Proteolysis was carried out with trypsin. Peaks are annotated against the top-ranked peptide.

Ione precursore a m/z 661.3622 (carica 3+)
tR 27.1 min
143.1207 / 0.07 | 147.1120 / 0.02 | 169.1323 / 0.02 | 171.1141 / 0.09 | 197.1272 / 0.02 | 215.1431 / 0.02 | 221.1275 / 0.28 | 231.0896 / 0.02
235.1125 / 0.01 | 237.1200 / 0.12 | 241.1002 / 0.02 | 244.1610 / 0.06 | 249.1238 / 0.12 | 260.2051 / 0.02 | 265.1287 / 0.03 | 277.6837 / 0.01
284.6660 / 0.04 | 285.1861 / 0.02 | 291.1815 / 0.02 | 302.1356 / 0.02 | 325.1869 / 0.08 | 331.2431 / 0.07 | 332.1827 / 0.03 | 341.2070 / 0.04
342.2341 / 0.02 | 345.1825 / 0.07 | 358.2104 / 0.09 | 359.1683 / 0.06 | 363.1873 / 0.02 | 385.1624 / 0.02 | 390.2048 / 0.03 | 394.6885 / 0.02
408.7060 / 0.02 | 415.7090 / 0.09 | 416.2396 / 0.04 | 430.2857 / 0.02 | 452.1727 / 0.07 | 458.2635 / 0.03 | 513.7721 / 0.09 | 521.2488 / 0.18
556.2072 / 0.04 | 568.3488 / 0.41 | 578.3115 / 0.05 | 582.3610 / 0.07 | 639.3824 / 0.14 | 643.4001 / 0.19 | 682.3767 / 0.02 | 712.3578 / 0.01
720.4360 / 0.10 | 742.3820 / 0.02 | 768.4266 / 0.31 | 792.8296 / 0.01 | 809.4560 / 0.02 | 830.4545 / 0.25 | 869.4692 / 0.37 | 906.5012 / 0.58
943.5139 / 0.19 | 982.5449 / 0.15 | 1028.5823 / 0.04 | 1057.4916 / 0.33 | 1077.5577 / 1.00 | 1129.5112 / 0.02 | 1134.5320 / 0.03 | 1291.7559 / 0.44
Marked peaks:
m/z 147.1120: y1 +K
m/z 244.1610: y2 +P
m/z 358.2104: y3 +N
m/z 568.3488: y5 +PL
m/z 284.6660: y5^2
m/z 639.3824: y6 +A
m/z 768.4266: y7 +E
m/z 869.4692: y8 +T
m/z 982.5449: y9 +L
m/z 1291.7559: y12 +PVL
m/z 906.5012: y16^2
m/z 171.1141: b2 +VA
m/z 394.6885: b7^2
m/z 143.1207: a2
m/z 169.1323: internal PV-28
m/z 197.1272: internal PV
m/z 302.1356: internal TEA
m/z 325.1869: internal PLN
Top candidate: VAPE(me)E(me)HPVLLTEAPLNPK (0.85) or something unlisted (0.15)
Molecular formula: C91H148N22O27; Explained intensity: 42%; Observed mass: 1981.065 Da; Order not fixed by the main ion series: V1-A2, P3-H6, V8-L9, P14-L15